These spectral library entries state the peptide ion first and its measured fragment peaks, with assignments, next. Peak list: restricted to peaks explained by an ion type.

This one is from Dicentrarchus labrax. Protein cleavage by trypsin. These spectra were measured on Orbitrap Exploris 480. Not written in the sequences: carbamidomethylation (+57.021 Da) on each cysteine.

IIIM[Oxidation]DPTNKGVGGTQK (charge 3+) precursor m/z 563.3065
[129.102, 52] y1-18;
[130.086, 15] y1-17;
[147.113, 30] y1;
[180.102, 15] y3-17(2+);
[199.180, 100] a2;
[227.175, 32] b2;
[258.145, 50] y2-17;
[261.127, 11] int. IM[Oxidation];
[263.070, 7] int. M[Oxidation]D;
[490.261, 14] y5;
[535.290, 8] y11-17(2+);
[543.799, 45] y11(2+);
[601.312, 13] y12(2+);
[642.827, 10] y13-64(2+);
[646.350, 24] y7;
[674.831, 26] y13(2+);
[699.373, 26] b6;
[722.866, 8] y14-17(2+);
[723.361, 9] y14-17(2+) 13C;
[731.373, 45] y14(2+);
[755.919, 7] y15-64(2+);
[787.915, 13] y15(2+);
[888.498, 8] y9;
[1086.585, 23] y11;
[1201.620, 12] y12
Probability: 99%

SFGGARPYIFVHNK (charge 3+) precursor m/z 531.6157
[120.081, 28] imm F;
[129.102, 5] y1-18;
[130.086, 1] y1-17;
[136.076, 1] imm Y;
[147.113, 2] y1;
[207.113, 100] a2;
[235.108, 9] b2;
[243.144, 1] y2-18;
[244.129, 3] y2-17;
[252.109, 5] int. HN;
[261.156, 15] y2;
[292.128, 1] b3;
[342.188, 4] int. GGAR;
[380.204, 1] y3-18;
[381.189, 3] y3-17;
[398.215, 11] y3;
[497.283, 3] y4;
[502.606, 1] y13(3+);
[644.355, 3] y5;
[651.359, 5] y11(2+);
[671.359, 9] y12-17(2+);
[679.870, 55] y12(2+);
[1017.550, 2] y8
Probability: 99%